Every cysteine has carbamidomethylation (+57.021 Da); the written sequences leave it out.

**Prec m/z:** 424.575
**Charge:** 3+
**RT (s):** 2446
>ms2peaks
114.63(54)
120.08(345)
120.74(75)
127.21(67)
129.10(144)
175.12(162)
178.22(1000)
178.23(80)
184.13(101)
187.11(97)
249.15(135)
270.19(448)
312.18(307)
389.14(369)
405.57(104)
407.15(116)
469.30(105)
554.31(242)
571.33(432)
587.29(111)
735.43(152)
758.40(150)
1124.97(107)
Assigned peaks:
* 175.12 = y1+
* 312.18 = y2+
* 554.31 = y3+
* 758.40 = y5+
* 270.19 = b2+
* 184.13 = b3++
* 571.33 = b5+
* 249.15 = b4-NH3++
* 120.08 = immonium F
Suggested sequence: RIPFGFK[+114.0429]HR
Confidence in the match: 0.99
Molecular formula: C59H90N20O12 | Theoretical neutral mass: 1270.7047 Da | Bonds covered: 7 of 8 | Source protein: DNA-directed RNA polymerase II subunit RPB1 (POLR2A, P24928) | Measured neutral mass: 1270.703 Da

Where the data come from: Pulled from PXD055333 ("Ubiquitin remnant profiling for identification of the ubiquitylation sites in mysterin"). Sample organism: Homo sapiens. Recorded for this sample: strain: HEK293T; material: cells; genotype: mysterin RING finger mutant (H4014N) overexpression; extract: K-ε-GG ubiquitin remnant peptide enrichment. Enzyme: trypsin. The fragmentation method was HCD, and the measurements were made on Orbitrap Fusion Lumos.